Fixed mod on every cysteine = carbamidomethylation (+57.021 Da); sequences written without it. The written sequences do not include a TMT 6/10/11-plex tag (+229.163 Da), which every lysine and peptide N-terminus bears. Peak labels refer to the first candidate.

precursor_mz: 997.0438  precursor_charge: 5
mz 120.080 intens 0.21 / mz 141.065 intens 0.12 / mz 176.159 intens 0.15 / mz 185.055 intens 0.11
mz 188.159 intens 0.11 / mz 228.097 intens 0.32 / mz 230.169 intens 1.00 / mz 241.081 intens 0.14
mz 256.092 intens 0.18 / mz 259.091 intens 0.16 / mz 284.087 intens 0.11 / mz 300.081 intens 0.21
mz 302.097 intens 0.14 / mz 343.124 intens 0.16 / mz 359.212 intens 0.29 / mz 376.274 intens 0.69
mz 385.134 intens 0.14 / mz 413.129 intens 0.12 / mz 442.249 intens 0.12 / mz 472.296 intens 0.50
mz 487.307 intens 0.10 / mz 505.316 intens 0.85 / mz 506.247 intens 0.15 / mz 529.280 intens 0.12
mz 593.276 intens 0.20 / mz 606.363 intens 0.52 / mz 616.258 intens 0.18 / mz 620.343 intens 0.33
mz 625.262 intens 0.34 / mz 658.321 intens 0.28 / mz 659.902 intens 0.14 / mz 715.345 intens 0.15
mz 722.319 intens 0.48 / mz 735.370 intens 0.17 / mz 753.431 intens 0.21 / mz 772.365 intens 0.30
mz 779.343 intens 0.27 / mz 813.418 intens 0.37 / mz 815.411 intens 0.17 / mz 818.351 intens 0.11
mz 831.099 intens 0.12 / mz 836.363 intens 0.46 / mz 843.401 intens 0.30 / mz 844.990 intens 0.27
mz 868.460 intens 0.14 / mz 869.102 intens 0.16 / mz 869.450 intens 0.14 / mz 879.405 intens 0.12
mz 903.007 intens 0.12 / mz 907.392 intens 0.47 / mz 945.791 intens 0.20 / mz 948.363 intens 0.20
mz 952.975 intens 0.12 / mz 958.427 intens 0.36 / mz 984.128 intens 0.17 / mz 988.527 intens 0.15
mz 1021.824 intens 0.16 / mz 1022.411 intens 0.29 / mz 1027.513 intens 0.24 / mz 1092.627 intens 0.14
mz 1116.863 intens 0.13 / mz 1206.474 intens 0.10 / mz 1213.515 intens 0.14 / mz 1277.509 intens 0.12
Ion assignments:
y1 +K: 376.274
y2 +E: 505.316
y3 +D: 620.343
y4 +D: 735.370
y5 +K: 1092.627
y7++ +LI: 659.902
y10++ +QLE: 844.990
y13++ +GDD: 988.527
y18+++: 869.102
y20+++ +DD: 945.791
y21+++ +D: 984.128
y22+++ +L: 1021.824
y25+++ +GDL: 1116.863
b2 +M[Oxidation]E: 506.247
b3 +S: 593.276
b4 +E: 722.319
b5 +G: 779.343
b6 +G: 836.363
b7 +A: 907.392
y2-H2O: 487.307
b2-CH4SO: 442.249
b3-CH4SO: 529.280
b4-CH4SO: 658.321
b5-CH4SO: 715.345
b6-CH4SO: 772.365
b6-H2O: 818.351
b7-CH4SO: 843.401
b8-CH4SO: 958.427
b10-H3PO4: 1206.474
b11-H3PO4: 1277.509
a7: 879.405
internal EE-H2O: 241.081
internal EE: 259.091
internal ADD: 302.097
tag ion: 230.169
Proposed sequence: M[Oxidation]ESEGGADDS[Phospho]AEEGDLLDDDDNEDRGDDQLELIKDDEK (98%)
Elemental formula: C189[13C]12H318N48[15N]3O91PS | Monoisotopic mass: 4980.1596 Da | Explained intensity: 60% | Backbone bonds with an ion: 19 of 37 | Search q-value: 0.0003 | Protein match: Heterogeneous nuclear ribonucleoproteins C1/C2 (HNRNPC, P07910) | Neutral mass: 4980.183 Da

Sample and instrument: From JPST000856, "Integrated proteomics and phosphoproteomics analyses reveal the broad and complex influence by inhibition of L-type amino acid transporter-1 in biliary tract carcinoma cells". The sample comes from Homo sapiens. Cells treated with JPH203 for 1 day; proteins digested, TMT-labelled, phosphopeptides enriched by immobilized metal affinity chromatography (IMAC) or whole proteome analysed; fractionated; LC-MS/MS on Q Exactive with MS2-based TMT quantitation. Recorded for this sample: strain: KKU-100; material: biliary tract cancer cells; extract: IMAC phosphopeptide enrichment. Protease for the digest: trypsin. MS used: Q Exactive.